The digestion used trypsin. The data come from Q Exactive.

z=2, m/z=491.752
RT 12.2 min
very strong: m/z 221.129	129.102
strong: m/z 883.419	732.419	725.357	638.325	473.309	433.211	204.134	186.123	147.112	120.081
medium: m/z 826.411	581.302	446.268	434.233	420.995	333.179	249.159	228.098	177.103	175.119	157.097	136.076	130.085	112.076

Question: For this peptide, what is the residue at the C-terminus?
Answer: Arginine, written R.

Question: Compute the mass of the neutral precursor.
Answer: The neutral mass is 981.489 Da, from (m/z − 1.00728) × 2.

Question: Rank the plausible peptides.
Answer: VGTSGFTSAR (almost certain, 99%)

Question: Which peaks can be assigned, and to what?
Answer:
120.081,immonium F
129.102,a2
157.097,b2
175.119,y1
433.211,y9-H2O 2+
434.233,y4
581.302,y5
638.325,y6
725.357,y7
826.411,y8
883.419,y9

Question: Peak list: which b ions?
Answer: b2.

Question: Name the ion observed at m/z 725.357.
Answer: m/z 725.357: y7, the last 7 residues (SGFTSAR), charge 1+.

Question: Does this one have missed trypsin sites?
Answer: The peptide contains none.